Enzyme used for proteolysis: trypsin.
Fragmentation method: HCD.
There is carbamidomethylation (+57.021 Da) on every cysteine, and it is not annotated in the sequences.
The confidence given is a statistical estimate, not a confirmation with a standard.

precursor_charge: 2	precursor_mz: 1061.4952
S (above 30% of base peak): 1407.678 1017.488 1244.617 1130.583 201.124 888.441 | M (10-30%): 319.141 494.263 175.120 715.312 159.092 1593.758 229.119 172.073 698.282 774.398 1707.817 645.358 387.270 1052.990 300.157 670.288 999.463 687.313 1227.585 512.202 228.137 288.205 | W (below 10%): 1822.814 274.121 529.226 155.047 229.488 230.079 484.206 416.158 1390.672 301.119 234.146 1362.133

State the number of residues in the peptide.
17 residues long.

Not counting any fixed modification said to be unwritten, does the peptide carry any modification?
No, none to report.

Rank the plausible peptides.
  DLADNWYNIENEEEVLR 0.99

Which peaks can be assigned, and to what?
Imm-W 159.092 | y1 175.120 | a2 201.124 | internal-NI 228.137 | b2 229.119 | internal-DN 230.079 | y2 288.205 | b3 300.157 | y3 387.270 | internal-DNW 416.158 | b5-NH3 512.202 | b5 529.226 | y5 645.358 | a6 687.313 | b6-NH3 698.282 | b6 715.312 | y6 774.398 | y7 888.441 | y8-H2O 999.463 | y8 1017.488 | parent-NH3²⁺ 1052.990 | y9 1130.583 | y10-NH3 1227.585 | y10 1244.617 | y11-NH3 1390.672 | y11 1407.678 | y12 1593.758 | y13 1707.817 | y14 1822.814

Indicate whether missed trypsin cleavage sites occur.
Count: 0.